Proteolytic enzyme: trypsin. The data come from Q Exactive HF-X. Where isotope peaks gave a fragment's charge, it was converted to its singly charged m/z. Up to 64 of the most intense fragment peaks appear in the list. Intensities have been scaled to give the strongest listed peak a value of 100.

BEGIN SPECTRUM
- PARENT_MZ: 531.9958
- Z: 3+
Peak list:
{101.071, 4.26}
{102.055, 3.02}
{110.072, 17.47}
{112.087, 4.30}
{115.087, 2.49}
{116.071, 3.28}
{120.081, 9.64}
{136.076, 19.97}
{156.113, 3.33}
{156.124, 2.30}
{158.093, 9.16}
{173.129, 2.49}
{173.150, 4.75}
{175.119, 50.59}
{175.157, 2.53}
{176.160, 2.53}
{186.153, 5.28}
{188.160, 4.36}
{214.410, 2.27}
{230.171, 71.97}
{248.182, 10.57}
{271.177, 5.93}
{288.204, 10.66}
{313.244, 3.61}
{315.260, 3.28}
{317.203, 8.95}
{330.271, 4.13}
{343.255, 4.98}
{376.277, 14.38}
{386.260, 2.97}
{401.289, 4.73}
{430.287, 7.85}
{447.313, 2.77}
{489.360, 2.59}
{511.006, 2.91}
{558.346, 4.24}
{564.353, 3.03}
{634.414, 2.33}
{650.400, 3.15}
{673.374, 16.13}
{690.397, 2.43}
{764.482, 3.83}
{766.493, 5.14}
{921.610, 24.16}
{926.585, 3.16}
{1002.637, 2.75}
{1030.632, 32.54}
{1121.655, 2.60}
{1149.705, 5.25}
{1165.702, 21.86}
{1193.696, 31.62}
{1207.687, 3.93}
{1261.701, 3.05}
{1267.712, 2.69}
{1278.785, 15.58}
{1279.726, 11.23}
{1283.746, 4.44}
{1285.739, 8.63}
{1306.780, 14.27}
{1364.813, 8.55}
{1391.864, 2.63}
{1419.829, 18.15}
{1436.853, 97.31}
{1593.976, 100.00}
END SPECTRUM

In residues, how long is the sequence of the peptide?
Its length is 9 residues.

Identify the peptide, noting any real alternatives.
[TMT6plex]-SLQDK[TMT6plex]YLLR
Match confidence: 99%

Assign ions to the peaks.
y1 175.119; y2 288.204; y3 401.289; y4 564.353; y5 921.610; b1 317.203; b2 430.287; b3 558.346; b4 673.374; b5 1030.632; b6 1193.696; b7 1306.780; y1-17 158.093; y2-17 271.177; a5 1002.637; a6 1165.702; a7 1278.785; prec 1593.976; int K[TMT6plex]YL 634.414; immonium Q 101.071; immonium R-17 112.087; immonium Y 136.076; tag ion 230.171